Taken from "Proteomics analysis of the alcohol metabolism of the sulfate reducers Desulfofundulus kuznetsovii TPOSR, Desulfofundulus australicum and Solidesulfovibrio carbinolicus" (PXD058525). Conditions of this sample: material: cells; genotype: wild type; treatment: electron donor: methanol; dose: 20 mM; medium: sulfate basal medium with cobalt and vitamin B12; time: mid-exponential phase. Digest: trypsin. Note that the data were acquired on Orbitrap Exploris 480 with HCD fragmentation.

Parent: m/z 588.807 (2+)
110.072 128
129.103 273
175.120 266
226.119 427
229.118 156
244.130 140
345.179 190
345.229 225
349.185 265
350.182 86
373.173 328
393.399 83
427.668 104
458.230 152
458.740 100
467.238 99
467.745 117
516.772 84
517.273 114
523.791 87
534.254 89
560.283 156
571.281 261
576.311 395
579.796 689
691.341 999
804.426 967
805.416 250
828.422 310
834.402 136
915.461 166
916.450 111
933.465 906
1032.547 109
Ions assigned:
ion	m/z
y5	576.311
y6 +D	691.341
y7 +I	804.426
y8 +E	933.465
y8++	467.238
y9 +V	1032.547
y9++	516.772
y10++ +S	560.283
b3 +GSV	244.130
b4 +E	373.173
y1-H2O	129.103
y8-H2O	915.461
y8-NH3	916.450
y8-H2O++	458.230
b3-H2O	226.119
a4	345.179
precursor-H2O++	579.796
VE internal	229.118
Peptide call: GSVEIDSERGK
How sure: fairly confident
Not ruled out: nothing close
Molecular formula: C47H81N15O20 | Bonds covered: 6 of 10 | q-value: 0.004